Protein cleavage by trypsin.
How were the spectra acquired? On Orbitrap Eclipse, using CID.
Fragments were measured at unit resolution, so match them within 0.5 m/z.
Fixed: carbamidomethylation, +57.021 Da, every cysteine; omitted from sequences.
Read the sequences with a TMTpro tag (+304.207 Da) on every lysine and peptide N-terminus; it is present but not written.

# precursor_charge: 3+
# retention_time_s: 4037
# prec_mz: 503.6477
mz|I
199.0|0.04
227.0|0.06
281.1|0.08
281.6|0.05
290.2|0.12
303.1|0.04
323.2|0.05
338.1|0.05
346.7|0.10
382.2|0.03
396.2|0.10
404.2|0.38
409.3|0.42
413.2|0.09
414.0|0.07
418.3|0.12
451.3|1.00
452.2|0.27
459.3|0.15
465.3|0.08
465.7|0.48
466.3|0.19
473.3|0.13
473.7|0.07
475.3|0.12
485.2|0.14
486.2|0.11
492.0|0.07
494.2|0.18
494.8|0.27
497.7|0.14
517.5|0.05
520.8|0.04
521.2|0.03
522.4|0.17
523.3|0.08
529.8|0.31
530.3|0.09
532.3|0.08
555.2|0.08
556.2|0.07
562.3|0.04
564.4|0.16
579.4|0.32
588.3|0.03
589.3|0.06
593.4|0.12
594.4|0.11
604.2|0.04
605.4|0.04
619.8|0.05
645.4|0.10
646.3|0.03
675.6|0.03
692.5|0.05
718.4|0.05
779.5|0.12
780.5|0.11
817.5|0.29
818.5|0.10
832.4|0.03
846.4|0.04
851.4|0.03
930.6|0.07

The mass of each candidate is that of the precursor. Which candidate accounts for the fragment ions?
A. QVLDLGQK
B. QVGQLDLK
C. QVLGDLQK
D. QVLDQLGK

The peptide is QVLGDLQK (C).

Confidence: 99%
Peak labels: y1 at 451.3, y2 at 579.4, y2^2 at 290.2, y3 at 692.5, y3^2 at 346.7, y4^2 at 404.2, b2 at 532.3, b3 at 645.4, b5 at 817.5, b5^2 at 409.3, b6 at 930.6, b6^2 at 465.7, b7^2 at 529.8, precursor-H2O^3 at 497.7, y1 isotope at 452.2, b3 isotope at 646.3, b5 isotope at 818.5